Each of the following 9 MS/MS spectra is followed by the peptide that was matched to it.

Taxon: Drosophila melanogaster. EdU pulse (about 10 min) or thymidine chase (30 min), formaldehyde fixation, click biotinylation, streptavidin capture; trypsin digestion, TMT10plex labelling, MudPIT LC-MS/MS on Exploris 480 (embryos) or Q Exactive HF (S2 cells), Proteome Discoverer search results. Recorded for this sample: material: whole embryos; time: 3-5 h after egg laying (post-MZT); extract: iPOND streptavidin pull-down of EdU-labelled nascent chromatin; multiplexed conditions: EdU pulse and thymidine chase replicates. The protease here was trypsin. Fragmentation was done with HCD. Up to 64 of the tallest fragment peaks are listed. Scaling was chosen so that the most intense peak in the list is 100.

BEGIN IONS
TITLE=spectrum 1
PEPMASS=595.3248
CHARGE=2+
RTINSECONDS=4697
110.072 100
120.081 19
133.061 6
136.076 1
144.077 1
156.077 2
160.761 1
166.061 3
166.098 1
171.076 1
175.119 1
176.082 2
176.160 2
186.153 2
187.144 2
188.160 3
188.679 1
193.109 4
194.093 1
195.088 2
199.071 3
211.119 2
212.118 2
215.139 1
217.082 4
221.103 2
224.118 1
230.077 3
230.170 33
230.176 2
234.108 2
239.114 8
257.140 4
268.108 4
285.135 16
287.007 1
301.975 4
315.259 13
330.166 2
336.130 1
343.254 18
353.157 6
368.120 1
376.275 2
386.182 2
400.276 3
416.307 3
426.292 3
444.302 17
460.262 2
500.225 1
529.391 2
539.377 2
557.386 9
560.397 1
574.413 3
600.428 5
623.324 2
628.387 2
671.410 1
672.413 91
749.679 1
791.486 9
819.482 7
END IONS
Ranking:
* (tmt)-LTLDFHTN | 99%
Share of listed intensity explained: 84% | Precursor neutral mass: 1188.635 Da
Peak annotations: 110.07 = Imm-H; 120.08 = Imm-F; 133.06 = y1; 187.14 = internal TL-CO; 211.12 = internal HT-CO; 215.14 = internal TL; 217.08 = y2-NH3; 221.10 = internal HT-H2O; 230.17 = tag ion; 234.11 = y2; 239.11 = internal HT; 257.14 = internal FH-CO; 285.14 = internal FH; 315.26 = a1; 330.17 = internal TLD; 343.25 = b1; 353.16 = y3-H2O; 386.18 = internal FHT; 416.31 = a2; 426.29 = b2-H2O; 444.30 = b2; 500.23 = y4-H2O; 529.39 = a3; 539.38 = b3-H2O; 557.39 = b3; 672.41 = b4; 791.49 = a5; 819.48 = b5

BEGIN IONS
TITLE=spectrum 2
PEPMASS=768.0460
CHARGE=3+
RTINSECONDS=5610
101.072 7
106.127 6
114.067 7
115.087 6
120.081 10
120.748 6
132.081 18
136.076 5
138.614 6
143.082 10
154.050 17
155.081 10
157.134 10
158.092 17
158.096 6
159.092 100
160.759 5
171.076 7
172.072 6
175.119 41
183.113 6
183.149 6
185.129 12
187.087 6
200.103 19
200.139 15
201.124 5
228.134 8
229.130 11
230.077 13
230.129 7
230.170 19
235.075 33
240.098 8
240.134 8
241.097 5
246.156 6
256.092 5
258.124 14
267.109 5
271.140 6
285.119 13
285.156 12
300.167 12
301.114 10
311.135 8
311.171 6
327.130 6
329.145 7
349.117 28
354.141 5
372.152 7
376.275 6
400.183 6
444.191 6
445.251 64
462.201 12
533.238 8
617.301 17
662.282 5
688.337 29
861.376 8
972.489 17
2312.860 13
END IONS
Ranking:
* SM(ox)NLAEQAVWALGNIAGDGAAAR | 99%
Share of listed intensity explained: 74% | Precursor neutral mass: 2301.116 Da
Peak annotations: 101.07 = Imm-Q; 115.09 = internal AA-CO; 143.08 = internal AA; 157.13 = internal LA-CO; 158.09 = y1-NH3; 159.09 = Imm-W; 171.08 = b2-CH4SO; 172.07 = internal GN; 175.12 = y1; 185.13 = internal LA; 200.10 = internal QA; 200.14 = internal NL-CO; 228.13 = internal NL; 229.13 = y2-NH3; 230.08 = internal GDG; 230.13 = internal WA-CO; 235.08 = b2; 246.16 = y2; 258.12 = internal WA; 271.14 = internal GAAA; 285.12 = b3-CH4SO; 285.16 = internal LGN; 300.17 = y3-NH3; 301.11 = internal AGDG; 311.14 = internal AEQ-H2O; 329.15 = internal AEQ; 349.12 = b3; 400.18 = internal AEQA; 444.19 = b4-H2O; 445.25 = y5; 462.20 = b4; 533.24 = b5; 617.30 = y7; 662.28 = b6; 688.34 = y8; 861.38 = b8; 972.49 = y11

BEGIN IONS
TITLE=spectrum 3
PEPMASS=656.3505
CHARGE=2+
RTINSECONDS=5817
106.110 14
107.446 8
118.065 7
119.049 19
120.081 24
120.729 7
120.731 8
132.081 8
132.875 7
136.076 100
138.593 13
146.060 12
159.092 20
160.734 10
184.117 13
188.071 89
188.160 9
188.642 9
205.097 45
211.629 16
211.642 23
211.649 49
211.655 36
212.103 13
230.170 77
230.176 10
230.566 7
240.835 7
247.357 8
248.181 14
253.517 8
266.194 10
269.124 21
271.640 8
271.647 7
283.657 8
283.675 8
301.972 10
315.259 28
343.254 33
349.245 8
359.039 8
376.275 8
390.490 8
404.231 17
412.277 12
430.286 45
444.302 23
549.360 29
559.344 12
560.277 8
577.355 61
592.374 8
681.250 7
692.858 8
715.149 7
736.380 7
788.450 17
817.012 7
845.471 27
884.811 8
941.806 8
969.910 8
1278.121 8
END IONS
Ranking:
* (tmt)-LSFPNGVYW | 99%
Share of listed intensity explained: 47% | Precursor neutral mass: 1310.686 Da
Peak annotations: 120.08 = Imm-F; 136.08 = Imm-Y; 159.09 = Imm-W; 205.10 = y1; 230.17 = tag ion; 269.12 = internal PNG; 315.26 = a1; 343.25 = b1; 412.28 = b2-H2O; 430.29 = b2; 549.36 = a3; 559.34 = b3-H2O; 577.36 = b3; 788.45 = b5; 845.47 = b6

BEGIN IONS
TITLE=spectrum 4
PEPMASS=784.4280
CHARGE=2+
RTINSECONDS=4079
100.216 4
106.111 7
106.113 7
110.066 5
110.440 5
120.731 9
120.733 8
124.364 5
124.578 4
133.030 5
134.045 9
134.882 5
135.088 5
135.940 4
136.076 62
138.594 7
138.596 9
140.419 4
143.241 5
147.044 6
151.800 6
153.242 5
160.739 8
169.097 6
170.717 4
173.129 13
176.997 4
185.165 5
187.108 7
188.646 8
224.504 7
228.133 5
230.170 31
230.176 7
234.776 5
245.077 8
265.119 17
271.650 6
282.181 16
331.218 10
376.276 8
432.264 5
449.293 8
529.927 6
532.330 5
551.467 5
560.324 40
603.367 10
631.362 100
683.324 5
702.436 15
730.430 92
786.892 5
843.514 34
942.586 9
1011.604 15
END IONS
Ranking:
* (tmt)-TTQAVIVSIYED | 99%
Share of listed intensity explained: 64% | Precursor neutral mass: 1566.841 Da
Peak annotations: 134.05 = y1; 136.08 = Imm-Y; 169.10 = internal VS-H2O; 187.11 = internal VS; 230.17 = tag ion; 245.08 = y2-H2O; 331.22 = b1; 432.26 = b2; 532.33 = a3; 560.32 = b3; 603.37 = a4; 631.36 = b4; 702.44 = a5; 730.43 = b5; 843.51 = b6; 942.59 = b7; 1011.60 = b8-H2O

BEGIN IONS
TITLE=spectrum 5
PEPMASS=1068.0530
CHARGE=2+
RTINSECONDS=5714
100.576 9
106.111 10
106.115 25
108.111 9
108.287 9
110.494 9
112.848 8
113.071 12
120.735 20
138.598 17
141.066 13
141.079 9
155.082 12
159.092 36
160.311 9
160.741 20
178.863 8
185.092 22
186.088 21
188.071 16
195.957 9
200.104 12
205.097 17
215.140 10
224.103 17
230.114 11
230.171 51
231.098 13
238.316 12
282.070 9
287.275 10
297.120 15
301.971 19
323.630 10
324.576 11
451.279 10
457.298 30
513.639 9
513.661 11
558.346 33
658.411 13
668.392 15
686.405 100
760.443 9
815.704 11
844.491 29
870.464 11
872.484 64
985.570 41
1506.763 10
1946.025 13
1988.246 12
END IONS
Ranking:
* (tmt)-INTQWLLTSGTTEANAW | 90%
Share of listed intensity explained: 45% | Precursor neutral mass: 2134.091 Da
Peak annotations: 159.09 = Imm-W; 205.10 = y1; 230.17 = tag ion; 457.30 = b2; 558.35 = b3; 658.41 = a4; 668.39 = b4-H2O; 686.41 = b4; 844.49 = a5; 872.48 = b5; 985.57 = b6

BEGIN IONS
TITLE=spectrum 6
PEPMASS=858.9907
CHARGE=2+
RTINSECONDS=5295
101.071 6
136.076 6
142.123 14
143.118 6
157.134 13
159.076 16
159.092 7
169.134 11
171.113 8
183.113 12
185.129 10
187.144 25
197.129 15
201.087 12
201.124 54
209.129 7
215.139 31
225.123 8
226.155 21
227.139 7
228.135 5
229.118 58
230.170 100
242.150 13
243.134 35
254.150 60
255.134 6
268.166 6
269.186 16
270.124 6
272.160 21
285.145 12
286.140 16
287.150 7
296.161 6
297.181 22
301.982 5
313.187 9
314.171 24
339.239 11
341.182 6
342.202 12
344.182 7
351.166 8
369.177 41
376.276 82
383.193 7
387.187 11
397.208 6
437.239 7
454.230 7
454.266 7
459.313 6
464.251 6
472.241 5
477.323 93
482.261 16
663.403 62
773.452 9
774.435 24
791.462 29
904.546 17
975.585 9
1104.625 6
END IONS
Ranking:
* LDLGTLEAIQWTK(tmt) | 99%
Share of listed intensity explained: 77% | Precursor neutral mass: 1715.967 Da
Peak annotations: 101.07 = Imm-Q; 143.12 = internal LG-CO; 157.13 = internal AI-CO; 159.08 = internal GT; 159.09 = Imm-W; 171.11 = internal LG; 185.13 = internal AI; 187.14 = internal TL-CO; 197.13 = internal TL-H2O; 201.09 = internal EA; 201.12 = a2; 215.14 = internal TL; 225.12 = internal LE-H2O; 229.12 = b2; 230.17 = tag ion; 242.15 = internal IQ; 243.13 = internal LE; 254.15 = internal LGT-H2O; 272.16 = internal LGT; 286.14 = internal DLG; 296.16 = internal LEA-H2O; 313.19 = internal AIQ; 314.17 = internal LEA; 342.20 = b3; 344.18 = internal TLE; 376.28 = y1; 387.19 = internal DLGT; 459.31 = y2-H2O; 477.32 = y2; 482.26 = b5-H2O; 663.40 = y3; 773.45 = y4-H2O; 774.44 = y4-NH3; 791.46 = y4; 904.55 = y5; 975.59 = y6; 1104.63 = y7

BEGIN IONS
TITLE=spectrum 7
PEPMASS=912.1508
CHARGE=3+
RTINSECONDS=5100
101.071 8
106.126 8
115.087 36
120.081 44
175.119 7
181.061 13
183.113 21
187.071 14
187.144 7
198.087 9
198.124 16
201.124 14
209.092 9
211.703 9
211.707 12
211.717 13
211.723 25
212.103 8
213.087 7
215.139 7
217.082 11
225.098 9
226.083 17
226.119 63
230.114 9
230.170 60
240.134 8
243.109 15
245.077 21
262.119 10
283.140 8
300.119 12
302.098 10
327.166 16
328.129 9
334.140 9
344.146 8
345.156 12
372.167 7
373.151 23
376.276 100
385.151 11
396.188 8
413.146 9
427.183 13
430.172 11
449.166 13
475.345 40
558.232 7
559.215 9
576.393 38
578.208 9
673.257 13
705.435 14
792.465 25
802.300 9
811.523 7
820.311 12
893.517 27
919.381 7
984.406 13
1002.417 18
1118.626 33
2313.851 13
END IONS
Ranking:
* QNFGEDEVTIIVTGLPQTSETVK(tmt) | 90%
Share of listed intensity explained: 74% | Precursor neutral mass: 2733.431 Da
Peak annotations: 101.07 = a1; 120.08 = Imm-F; 183.11 = internal VT-H2O; 187.07 = internal GE; 187.14 = internal TI-CO; 198.12 = internal PQ-CO; 201.12 = internal VT; 212.10 = internal QT-H2O; 215.14 = internal TI; 217.08 = internal SE; 225.10 = b2-H2O; 226.08 = b2-NH3; 226.12 = internal PQ; 230.11 = internal QT; 230.17 = tag ion; 243.11 = b2; 245.08 = internal ED; 262.12 = internal NF; 302.10 = internal GED; 327.17 = internal PQT; 334.14 = internal FGE; 344.15 = internal DEV; 372.17 = b3-H2O; 373.15 = b3-NH3; 376.28 = y1; 430.17 = b4-NH3; 449.17 = internal FGED; 475.35 = y2; 558.23 = b5-H2O; 559.22 = b5-NH3; 576.39 = y3; 673.26 = b6-H2O; 705.44 = y4; 792.47 = y5; 802.30 = b7-H2O; 820.31 = b7; 893.52 = y6; 919.38 = b8; 1002.42 = b9-H2O; 1118.63 = y8

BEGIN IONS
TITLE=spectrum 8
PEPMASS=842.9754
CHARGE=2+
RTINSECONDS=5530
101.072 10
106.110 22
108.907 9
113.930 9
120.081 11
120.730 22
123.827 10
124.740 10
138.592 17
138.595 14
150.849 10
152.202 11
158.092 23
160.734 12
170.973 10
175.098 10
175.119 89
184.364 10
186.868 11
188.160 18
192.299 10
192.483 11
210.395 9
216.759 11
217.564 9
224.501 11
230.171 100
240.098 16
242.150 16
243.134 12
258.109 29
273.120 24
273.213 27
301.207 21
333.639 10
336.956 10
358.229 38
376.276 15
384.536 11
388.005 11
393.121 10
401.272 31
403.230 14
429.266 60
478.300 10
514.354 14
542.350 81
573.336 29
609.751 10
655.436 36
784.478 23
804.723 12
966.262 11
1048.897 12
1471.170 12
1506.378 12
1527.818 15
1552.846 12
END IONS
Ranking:
* (tmt)-AGALLEQAEGLIDR | 99%
Share of listed intensity explained: 61% | Precursor neutral mass: 1683.936 Da
Peak annotations: 101.07 = Imm-Q; 158.09 = y1-NH3; 175.12 = y1; 230.17 = tag ion; 240.10 = internal EQ-H2O; 242.15 = internal GAL; 243.13 = internal LE; 258.11 = internal EQ; 273.12 = y2-NH3; 273.21 = a1; 301.21 = b1; 358.23 = b2; 401.27 = a3; 403.23 = y3; 429.27 = b3; 514.35 = a4; 542.35 = b4; 573.34 = y5; 655.44 = b5; 784.48 = b6

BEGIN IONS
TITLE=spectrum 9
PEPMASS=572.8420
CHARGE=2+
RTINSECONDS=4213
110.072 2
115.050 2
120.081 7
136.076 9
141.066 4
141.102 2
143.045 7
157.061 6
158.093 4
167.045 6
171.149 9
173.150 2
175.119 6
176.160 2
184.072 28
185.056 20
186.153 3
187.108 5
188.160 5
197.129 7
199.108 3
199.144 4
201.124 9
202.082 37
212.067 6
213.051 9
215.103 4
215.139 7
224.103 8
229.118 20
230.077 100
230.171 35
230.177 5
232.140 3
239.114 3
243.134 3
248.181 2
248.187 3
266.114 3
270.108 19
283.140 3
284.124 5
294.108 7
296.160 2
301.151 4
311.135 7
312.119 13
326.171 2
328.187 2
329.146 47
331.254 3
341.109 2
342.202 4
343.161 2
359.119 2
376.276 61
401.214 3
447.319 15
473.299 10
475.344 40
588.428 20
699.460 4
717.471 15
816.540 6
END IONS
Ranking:
* NDVVELVK(tmt) | 99%
Share of listed intensity explained: 68% | Precursor neutral mass: 1143.669 Da
Peak annotations: 171.15 = internal VV-CO; 187.11 = internal DV-CO; 199.14 = internal VV; 201.12 = internal VE-CO; 202.08 = a2; 212.07 = b2-H2O; 213.05 = b2-NH3; 215.10 = internal DV; 215.14 = internal EL-CO; 229.12 = internal VE; 230.08 = b2; 230.17 = tag ion; 243.13 = internal EL; 301.15 = a3; 311.14 = b3-H2O; 312.12 = b3-NH3; 328.19 = internal VVE; 329.15 = b3; 342.20 = internal VEL; 376.28 = y1; 475.34 = y2; 588.43 = y3; 699.46 = y4-H2O; 717.47 = y4; 816.54 = y5